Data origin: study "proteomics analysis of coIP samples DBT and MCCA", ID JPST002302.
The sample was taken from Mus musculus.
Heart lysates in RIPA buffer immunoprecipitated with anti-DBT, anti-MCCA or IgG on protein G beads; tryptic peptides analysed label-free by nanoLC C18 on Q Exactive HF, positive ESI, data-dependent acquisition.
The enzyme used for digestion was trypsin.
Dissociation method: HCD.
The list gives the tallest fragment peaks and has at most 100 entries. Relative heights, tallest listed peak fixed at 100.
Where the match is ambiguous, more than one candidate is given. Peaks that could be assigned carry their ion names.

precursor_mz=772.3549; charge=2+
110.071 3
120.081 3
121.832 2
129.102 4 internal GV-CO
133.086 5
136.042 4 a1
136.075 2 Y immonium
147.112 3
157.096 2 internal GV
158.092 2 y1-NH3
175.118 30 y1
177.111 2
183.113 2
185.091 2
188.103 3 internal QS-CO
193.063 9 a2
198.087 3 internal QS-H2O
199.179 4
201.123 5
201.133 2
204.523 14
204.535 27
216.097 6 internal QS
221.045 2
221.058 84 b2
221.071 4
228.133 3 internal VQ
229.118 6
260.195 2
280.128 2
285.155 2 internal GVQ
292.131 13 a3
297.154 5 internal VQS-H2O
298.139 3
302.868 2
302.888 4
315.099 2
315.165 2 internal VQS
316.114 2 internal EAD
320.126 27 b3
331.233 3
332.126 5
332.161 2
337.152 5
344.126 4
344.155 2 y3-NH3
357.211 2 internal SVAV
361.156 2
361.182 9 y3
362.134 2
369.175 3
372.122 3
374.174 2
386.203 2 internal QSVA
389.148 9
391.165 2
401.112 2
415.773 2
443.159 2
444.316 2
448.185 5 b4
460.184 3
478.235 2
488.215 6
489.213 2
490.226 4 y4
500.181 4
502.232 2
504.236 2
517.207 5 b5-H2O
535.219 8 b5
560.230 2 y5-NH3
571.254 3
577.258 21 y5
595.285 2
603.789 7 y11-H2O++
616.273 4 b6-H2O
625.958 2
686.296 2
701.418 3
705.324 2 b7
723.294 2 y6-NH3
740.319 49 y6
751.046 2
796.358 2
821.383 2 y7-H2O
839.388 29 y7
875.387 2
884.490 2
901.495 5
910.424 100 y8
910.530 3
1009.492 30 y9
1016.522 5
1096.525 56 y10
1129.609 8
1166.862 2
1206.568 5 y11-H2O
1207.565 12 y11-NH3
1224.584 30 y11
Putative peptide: M(diox)GVQSVAVYSEADR
Conf.: highly likely
Mods: dioxidation on M1
Error: -2.1 ppm
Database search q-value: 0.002
Source protein: Methylcrotonoyl-CoA carboxylase subunit alpha, mitochondrial (Mccc1, Q99MR8)